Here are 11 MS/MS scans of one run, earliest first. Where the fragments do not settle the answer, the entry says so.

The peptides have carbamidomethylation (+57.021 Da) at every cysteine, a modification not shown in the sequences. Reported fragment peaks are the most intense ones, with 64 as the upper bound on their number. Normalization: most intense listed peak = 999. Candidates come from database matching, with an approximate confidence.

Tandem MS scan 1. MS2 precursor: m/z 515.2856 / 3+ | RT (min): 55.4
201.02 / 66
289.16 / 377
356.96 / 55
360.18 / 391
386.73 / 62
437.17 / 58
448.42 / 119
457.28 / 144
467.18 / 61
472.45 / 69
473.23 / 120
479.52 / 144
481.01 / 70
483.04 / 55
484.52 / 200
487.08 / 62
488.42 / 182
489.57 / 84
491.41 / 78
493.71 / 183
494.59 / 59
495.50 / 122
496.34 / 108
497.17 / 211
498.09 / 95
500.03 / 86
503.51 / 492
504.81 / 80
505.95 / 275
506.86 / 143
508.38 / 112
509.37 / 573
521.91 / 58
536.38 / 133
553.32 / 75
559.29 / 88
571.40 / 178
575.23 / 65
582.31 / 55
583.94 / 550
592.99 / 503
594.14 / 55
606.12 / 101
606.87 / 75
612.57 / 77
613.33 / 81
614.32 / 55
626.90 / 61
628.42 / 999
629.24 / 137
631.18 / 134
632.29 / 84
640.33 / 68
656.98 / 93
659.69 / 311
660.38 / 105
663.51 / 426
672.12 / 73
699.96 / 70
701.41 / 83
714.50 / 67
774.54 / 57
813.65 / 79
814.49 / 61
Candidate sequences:
- VTALVNDTVGTLAGGR, probable, 90%
Mods: none
Theoretical neutral mass: 1542.8366 Da
Precursor error: -1.0 ppm
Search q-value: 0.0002
Measured neutral mass: 1542.835 Da
Ions assigned:
201.02: b2
289.16: y3
360.18: y4
448.42: b9-H2O++
457.28: b9++
473.23: y5
509.37: precursor-H2O+++
536.38: b11++
571.40: y12-H2O++
583.94: b12-H2O++
592.99: b12++
613.33: y7-H2O
628.42: b13++
656.98: b14++
663.51: y14-H2O++

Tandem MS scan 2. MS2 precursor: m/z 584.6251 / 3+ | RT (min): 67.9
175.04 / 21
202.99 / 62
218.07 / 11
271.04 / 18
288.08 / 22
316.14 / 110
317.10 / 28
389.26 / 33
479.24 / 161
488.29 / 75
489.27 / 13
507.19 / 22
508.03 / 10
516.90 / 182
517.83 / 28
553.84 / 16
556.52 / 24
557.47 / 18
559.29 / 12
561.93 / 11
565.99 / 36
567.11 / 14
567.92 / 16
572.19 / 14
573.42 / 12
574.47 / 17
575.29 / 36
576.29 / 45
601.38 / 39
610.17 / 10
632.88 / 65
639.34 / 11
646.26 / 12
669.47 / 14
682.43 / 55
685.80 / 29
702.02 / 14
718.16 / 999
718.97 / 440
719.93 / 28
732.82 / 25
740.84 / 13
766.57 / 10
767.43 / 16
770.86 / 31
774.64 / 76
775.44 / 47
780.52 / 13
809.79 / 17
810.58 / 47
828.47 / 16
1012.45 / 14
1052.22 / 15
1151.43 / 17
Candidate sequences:
- AAEACEEFSGVLVTLR, probable, 90%
Mods: only the fixed ones
Theoretical neutral mass: 1750.8560 Da
Precursor error: -1.4 ppm
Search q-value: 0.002
Measured neutral mass: 1750.853 Da
Ions assigned:
175.04: y1
288.08: y2
389.26: y3
488.29: y4
489.27: y4 M+1
576.29: b11++
601.38: y5
632.88: b12++
732.82: b14++

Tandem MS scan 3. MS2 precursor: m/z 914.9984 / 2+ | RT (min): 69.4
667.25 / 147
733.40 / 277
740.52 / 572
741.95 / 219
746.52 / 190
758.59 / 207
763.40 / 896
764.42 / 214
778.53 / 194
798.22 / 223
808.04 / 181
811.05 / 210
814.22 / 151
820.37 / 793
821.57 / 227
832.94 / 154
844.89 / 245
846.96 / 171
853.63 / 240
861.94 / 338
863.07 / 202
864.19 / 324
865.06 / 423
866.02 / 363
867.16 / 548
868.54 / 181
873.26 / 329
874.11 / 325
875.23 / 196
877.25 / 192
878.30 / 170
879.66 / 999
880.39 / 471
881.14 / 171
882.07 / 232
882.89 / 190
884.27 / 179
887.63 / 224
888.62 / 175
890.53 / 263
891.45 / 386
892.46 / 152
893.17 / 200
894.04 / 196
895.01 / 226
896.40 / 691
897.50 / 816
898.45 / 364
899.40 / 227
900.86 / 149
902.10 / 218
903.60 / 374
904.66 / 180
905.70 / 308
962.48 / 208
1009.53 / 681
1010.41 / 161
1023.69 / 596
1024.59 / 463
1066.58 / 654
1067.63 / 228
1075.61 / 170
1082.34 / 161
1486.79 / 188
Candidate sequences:
- AGLEALAGALAAGPPPEPAR, probable, 90%
Mods: none
Theoretical neutral mass: 1827.9843 Da
Precursor error: -1.1 ppm
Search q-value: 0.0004
Measured neutral mass: 1827.982 Da
Ions assigned:
763.40: y7
764.42: y7 M+1
820.37: y8
879.66: y19++
891.45: y9
892.46: y9 M+1
905.70: precursor-H2O++
962.48: y10
1009.53: b12
1010.41: b12 M+1
1066.58: b13
1067.63: b13 M+1
1075.61: y11
1486.79: b17

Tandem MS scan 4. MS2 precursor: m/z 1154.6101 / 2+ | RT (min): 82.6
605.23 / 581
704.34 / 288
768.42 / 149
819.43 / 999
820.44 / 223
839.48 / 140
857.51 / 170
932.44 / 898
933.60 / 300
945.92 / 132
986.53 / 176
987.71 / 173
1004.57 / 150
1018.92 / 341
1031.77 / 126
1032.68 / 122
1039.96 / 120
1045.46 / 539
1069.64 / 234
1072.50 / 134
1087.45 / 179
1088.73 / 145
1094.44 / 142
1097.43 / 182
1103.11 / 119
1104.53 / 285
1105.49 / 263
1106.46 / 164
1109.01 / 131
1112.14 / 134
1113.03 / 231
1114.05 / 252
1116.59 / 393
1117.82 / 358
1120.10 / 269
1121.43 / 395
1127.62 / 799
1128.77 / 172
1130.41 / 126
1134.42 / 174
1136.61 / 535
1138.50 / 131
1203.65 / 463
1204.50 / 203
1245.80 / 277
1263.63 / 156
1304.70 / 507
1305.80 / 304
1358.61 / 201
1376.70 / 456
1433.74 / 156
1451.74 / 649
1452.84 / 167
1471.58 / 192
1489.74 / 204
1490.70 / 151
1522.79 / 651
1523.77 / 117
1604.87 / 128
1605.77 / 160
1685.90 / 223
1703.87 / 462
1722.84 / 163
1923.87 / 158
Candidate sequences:
- SALIGGSSLAFTSAILDVGGNTTR, confident, 99%
Mods: none
Theoretical neutral mass: 2307.2070 Da
Precursor error: -0.6 ppm
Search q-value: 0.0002
Measured neutral mass: 2307.206 Da
Ions assigned:
605.23: y6
704.34: y7
768.42: b9-H2O
819.43: y8
820.44: y8 M+1
839.48: b10-H2O
857.51: b10
932.44: y9
933.60: y9 M+1
986.53: b11-H2O
1004.57: b11
1018.92: y21++
1045.46: y10
1116.59: y11
1203.65: y12
1204.50: y12 M+1
1263.63: b14
1304.70: y13
1305.80: y13 M+1
1358.61: b15-H2O
1376.70: b15
1433.74: y14-H2O
1451.74: y14
1452.84: y14 M+1
1489.74: b16
1490.70: b16 M+1
1522.79: y15
1523.77: y15 M+1
1604.87: b17
1685.90: b18-H2O
1703.87: b18
1722.84: y17
1923.87: y20

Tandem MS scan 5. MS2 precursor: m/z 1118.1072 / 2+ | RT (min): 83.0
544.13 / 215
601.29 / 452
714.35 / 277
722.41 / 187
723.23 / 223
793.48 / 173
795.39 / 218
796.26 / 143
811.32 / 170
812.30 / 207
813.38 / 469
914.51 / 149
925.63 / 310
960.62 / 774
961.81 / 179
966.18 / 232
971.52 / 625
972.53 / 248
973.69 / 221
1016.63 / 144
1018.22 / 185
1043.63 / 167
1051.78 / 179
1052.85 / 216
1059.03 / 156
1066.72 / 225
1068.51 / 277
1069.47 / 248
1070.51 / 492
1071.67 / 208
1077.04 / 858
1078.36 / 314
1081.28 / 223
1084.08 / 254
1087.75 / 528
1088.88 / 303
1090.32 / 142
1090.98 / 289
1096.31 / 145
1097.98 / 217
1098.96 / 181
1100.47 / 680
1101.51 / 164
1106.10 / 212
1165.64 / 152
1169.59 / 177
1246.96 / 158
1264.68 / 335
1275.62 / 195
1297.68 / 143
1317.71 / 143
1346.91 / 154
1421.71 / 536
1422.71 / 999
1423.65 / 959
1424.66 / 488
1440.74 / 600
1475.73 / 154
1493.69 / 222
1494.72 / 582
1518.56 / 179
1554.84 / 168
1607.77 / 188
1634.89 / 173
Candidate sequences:
- TGINPAQIGDVVVGTVLGPGSQR, probable, 90%
Mods: none
Theoretical neutral mass: 2234.2019 Da
Precursor error: -0.9 ppm
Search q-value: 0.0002
Measured neutral mass: 2234.200 Da
Ions assigned:
544.13: y5
601.29: y6
714.35: y7
795.39: b8
796.26: b8 M+1
813.38: y8
914.51: y9
925.63: y19++
971.52: y10
972.53: y10 M+1
1070.51: y11
1071.67: y11 M+1
1165.64: b12
1169.59: y12
1264.68: b13
1422.71: b15
1423.65: b15 M+1
1440.74: y15
1634.89: b17

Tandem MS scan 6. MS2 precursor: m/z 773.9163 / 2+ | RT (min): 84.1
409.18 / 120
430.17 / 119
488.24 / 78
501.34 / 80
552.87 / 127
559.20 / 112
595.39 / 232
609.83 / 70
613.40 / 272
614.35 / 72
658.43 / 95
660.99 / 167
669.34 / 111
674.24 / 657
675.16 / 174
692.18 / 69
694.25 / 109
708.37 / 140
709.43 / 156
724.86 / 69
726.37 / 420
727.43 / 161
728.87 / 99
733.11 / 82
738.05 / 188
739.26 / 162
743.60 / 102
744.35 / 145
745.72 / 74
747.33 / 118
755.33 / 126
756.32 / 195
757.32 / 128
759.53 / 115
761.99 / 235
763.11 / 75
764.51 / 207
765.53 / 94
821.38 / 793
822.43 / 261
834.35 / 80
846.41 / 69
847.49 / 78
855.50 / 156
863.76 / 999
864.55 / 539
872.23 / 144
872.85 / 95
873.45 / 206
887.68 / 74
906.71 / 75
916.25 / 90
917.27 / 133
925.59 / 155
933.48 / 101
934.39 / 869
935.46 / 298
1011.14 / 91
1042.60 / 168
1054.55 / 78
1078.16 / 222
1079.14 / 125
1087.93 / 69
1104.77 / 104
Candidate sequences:
- LLWSIIFPSDAER, probable, 90%
Mods: none
Theoretical neutral mass: 1545.8191 Da
Precursor error: -0.7 ppm
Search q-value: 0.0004
Measured neutral mass: 1545.818 Da
Ions assigned:
595.39: b5-H2O
613.40: b5
614.35: b5 M+1
660.99: y11++
674.24: y6
675.16: y6 M+1
708.37: b6-H2O
726.37: b6
727.43: b6 M+1
821.38: y7
822.43: y7 M+1
855.50: b7-H2O
873.45: b7
934.39: y8
935.46: y8 M+1

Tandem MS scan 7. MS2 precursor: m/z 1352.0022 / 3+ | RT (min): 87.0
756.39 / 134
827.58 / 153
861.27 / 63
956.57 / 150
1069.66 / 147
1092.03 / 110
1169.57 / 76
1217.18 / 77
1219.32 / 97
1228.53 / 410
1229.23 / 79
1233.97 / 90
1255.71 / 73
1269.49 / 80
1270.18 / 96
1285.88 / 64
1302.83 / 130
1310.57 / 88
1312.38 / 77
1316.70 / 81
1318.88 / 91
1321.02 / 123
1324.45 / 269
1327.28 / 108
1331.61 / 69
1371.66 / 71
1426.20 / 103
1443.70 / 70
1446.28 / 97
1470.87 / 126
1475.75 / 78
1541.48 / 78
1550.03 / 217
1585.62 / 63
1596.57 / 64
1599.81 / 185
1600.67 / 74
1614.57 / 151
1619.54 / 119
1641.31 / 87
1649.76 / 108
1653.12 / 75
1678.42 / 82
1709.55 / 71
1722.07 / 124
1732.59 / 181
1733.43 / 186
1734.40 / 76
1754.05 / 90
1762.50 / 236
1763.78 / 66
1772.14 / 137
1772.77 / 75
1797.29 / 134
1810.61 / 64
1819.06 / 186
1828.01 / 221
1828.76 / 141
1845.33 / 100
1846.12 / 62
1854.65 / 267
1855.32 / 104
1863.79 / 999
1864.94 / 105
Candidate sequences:
- SCTIEPECIIGQHSILMEGSLVETNSVLEAGSVLAPGR, probable, 90%
Mods: only the fixed ones
Theoretical neutral mass: 4052.9857 Da
Precursor error: -0.2 ppm
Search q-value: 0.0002
Measured neutral mass: 4052.985 Da
Ions assigned:
756.39: y8
827.58: y9
956.57: y10
1069.66: y11
1169.57: b21-H2O++
1219.32: b22-H2O++
1228.53: b22++
1255.71: y13
1371.66: b12-NH3
1426.20: y28++
1443.70: b26++
1470.87: y15
1550.03: b28++
1599.81: y16
1600.67: y16 M+1
1614.57: b29++
1619.54: y31++
1649.76: b30++
1678.42: b31++
1722.07: b32++
1732.59: y33++
1762.50: b33-H2O++
1797.29: y34++
1819.06: b34-H2O++
1828.01: b34++
1854.65: b35-H2O++
1863.79: b35++

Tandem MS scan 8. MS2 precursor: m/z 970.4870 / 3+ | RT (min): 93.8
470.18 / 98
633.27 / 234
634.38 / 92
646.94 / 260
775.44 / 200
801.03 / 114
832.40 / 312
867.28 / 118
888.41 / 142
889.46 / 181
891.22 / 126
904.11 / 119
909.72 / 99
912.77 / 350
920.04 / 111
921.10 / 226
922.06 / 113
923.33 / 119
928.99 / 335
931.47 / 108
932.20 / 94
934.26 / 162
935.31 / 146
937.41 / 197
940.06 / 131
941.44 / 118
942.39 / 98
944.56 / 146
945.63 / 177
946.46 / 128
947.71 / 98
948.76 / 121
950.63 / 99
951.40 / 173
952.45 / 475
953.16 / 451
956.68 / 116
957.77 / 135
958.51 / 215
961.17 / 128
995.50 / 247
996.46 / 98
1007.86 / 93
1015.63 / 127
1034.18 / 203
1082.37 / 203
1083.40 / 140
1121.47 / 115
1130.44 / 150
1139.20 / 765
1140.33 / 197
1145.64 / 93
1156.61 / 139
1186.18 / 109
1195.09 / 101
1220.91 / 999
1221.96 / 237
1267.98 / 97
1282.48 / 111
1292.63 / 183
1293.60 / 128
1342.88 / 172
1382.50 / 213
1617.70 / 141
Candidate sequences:
- DQLIYPLTADQETEPLSYGGMVDLLK, probable, 90%
Mods: none
Theoretical neutral mass: 2908.4416 Da
Precursor error: -0.8 ppm
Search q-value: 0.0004
Measured neutral mass: 2908.439 Da
Ions assigned:
470.18: b4
633.27: b5
634.38: b5 M+1
646.94: y12++
775.44: y7
832.40: y8
944.56: b8
995.50: y9
996.46: y9 M+1
1015.63: b9
1034.18: y19++
1082.37: y10
1083.40: y10 M+1
1130.44: b10
1139.20: y21++
1220.91: y22++
1292.63: y12
1293.60: y12 M+1
1617.70: b14

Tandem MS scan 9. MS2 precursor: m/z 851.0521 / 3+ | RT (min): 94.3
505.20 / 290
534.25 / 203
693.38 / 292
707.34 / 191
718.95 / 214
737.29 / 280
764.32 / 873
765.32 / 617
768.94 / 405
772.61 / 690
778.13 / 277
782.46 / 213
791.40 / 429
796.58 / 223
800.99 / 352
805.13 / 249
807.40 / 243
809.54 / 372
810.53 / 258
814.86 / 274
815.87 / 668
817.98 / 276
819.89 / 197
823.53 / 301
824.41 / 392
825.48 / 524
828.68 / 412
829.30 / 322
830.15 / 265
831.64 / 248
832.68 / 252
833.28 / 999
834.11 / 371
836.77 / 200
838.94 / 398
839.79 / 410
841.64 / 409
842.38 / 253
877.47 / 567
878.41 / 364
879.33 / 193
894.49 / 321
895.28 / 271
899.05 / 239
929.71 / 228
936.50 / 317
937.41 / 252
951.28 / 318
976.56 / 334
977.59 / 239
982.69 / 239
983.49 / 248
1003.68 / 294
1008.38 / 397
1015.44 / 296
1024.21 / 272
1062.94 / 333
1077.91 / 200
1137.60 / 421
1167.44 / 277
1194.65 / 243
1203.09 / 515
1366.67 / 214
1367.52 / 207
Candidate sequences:
- DSQNTFAMLTTFNEVDMTNLMK, probable, 90%
Mods: none
Theoretical neutral mass: 2550.1440 Da
Precursor error: -3.8 ppm
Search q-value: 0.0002
Measured neutral mass: 2550.134 Da
Ions assigned:
505.20: y4
693.38: b6
737.29: y6
764.32: b7
772.61: y13++
800.99: b14++
828.68: y14++
894.49: y15++
899.05: b16-H2O++
951.28: y8
1003.68: y17++
1008.38: b9
1024.21: b18++
1137.60: b20++
1194.65: y10
1203.09: b21++

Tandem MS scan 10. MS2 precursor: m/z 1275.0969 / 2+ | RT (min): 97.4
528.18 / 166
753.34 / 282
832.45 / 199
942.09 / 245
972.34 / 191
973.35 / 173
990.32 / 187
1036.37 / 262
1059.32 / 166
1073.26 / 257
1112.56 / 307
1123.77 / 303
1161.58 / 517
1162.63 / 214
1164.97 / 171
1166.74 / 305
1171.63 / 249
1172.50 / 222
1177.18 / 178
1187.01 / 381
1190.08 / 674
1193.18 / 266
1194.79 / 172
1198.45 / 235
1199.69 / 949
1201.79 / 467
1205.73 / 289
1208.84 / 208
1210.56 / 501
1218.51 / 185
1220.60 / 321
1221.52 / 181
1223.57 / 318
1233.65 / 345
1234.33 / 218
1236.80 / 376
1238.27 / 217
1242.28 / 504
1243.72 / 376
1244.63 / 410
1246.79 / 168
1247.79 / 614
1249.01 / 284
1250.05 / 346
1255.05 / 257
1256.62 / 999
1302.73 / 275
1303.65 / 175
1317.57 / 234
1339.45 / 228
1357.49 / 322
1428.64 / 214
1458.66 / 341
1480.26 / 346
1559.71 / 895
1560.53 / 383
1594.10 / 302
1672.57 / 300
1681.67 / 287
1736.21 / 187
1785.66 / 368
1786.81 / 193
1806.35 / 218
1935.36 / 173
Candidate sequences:
- DSQNTFALLTTFNEVDMTNLM(+15.99)K, likely, 65%
- DSQNTFALLTTFNEVDM(+15.99)TNLMK, unlikely, 20%
Measured neutral mass: 2548.179 Da
Ions assigned (first sequence):
528.18: b5-H2O
753.34: y6
972.34: b9-H2O
1210.56: y10
1357.49: y11
1458.66: y12
1559.71: y13
1560.53: y13 M+1
1681.67: b15

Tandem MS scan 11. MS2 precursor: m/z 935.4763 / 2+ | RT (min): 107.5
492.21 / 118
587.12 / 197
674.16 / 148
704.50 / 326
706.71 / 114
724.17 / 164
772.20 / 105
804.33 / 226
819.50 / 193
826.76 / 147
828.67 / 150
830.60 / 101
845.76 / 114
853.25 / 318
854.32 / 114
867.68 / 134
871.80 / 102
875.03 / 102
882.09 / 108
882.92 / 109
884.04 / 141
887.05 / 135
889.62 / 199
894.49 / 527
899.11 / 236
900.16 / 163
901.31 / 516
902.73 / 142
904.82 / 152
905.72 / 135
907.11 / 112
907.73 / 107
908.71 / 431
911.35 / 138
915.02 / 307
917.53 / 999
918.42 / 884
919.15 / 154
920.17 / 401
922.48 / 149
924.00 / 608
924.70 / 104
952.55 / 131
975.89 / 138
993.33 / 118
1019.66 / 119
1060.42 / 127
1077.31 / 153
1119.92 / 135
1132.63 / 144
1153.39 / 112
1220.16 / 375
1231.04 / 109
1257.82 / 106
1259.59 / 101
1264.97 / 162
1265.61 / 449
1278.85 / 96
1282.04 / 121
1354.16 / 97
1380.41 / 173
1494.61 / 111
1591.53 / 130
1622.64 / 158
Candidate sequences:
- DGFTAISFLVDDVLETK, confident, 99%
Mods: none
Theoretical neutral mass: 1868.9408 Da
Precursor error: -1.5 ppm
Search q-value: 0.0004
Measured neutral mass: 1868.938 Da
Ions assigned:
492.21: b5
587.12: b6-H2O
674.16: b7-H2O
704.50: y6
819.50: y7
918.42: y8
952.55: b9
1265.61: y11
1622.64: b15

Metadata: Only two runs are present: one labelled as a control and one labelled 'PDSSalt', probably a salt treatment or a different sample type. Proteins were cut into peptides with trypsin. Tandem mass spectra were obtained by CID. Fragment masses are of low resolution, good to about 0.5 m/z.